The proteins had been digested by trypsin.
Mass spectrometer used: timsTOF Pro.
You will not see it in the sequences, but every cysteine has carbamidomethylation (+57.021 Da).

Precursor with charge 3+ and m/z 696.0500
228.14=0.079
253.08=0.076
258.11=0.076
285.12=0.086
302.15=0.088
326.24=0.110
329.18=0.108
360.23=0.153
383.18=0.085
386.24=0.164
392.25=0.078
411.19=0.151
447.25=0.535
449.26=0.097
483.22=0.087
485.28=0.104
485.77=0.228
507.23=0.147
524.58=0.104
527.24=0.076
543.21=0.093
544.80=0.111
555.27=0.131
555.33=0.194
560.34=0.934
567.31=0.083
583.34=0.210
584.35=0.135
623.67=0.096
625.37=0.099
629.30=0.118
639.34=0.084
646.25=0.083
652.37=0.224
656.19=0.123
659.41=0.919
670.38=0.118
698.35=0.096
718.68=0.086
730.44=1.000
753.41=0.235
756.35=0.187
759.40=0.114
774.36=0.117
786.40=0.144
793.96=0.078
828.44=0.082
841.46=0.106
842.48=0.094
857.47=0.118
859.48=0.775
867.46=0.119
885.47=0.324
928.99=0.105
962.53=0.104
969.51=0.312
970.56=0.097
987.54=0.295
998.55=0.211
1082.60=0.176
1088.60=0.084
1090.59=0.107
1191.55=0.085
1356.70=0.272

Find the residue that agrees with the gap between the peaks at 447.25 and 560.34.
Observed 113.09, residue mass 113.08, matched to leucine or isoleucine (L/I).

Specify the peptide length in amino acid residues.
Residues: 20.

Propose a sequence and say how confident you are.
VLLQESTGGITQEAVLSNVK (confidence 99%)

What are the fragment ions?
mz,ion
730.44,y7
560.34,y5
659.41,y6
859.48,y8
447.25,y4
885.47,b9
987.54,y9
1356.70,b13
753.41,b7-H2O
485.77,y9-NH3++
652.37,b6-H2O
998.55,b10
583.34,b5
360.23,y3
867.46,b9-H2O
670.38,b6
857.47,a9
544.80,y10++
326.24,b3
329.18,int(TGGI)
841.46,y8-H2O
928.99,y18-NH3++
485.28,y9-H2O++
1088.60,y10
828.44,b8
258.11,int(QE)

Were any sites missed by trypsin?
None.

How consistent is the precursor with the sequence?
From the calculated m/z, 696.0512, an error of -1.7 ppm follows.